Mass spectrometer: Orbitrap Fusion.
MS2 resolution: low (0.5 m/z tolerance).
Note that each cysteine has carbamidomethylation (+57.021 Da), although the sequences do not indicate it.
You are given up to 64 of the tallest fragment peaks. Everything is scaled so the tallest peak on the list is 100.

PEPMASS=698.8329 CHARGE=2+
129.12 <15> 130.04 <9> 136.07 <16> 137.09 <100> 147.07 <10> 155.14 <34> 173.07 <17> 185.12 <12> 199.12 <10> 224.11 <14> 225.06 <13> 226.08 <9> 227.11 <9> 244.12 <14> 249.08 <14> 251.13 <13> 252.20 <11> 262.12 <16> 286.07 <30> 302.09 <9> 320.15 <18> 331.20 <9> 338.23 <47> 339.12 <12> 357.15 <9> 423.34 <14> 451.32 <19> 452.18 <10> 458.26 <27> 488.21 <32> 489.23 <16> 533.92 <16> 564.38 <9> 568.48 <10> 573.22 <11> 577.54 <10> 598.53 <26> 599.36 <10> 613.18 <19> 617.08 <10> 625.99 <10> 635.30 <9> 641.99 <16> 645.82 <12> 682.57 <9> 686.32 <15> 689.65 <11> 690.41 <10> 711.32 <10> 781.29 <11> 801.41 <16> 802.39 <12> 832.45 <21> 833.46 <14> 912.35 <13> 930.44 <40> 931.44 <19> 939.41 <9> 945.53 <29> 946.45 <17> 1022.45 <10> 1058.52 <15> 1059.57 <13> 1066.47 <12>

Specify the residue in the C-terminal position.
K = lysine.

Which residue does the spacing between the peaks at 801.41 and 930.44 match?
The gap amounts to 129.03; the matching residue is glutamate (E) at residue mass 129.04.

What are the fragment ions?
mz,ion
155.14,y1 +K[Label:13C(6)15N(2)]
286.07,y2 +M
357.15,y3 +A
458.26,y4 +T
573.22,y5 +D
686.32,y6 +I
801.41,y7 +D
930.44,y8 +E
1066.47,y9 +K[Label:13C(6)15N(2)]
533.92,y9(2+)
577.54,y10(2+) +S
173.07,b2 +GD
244.12,b3 +A
331.20,b4 +S
711.32,b7 +K[Label:13C(6)15N(2)]ED
939.41,b9 +ID
137.09,y1-H2O
1022.45,b10-H2O
931.44,y8+i

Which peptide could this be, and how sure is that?
* GDASK[Label:13C(6)15N(2)]EDIDTAMK[Label:13C(6)15N(2)] (confidence 99%)

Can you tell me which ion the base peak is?
The ion at m/z 137.09 is y1-H2O, corresponding to the last residue (K), charge 1+ after loss of water.

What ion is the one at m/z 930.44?
That peak, m/z 930.44, is y8: the last 8 residues (EDIDTAMK), charge 1+.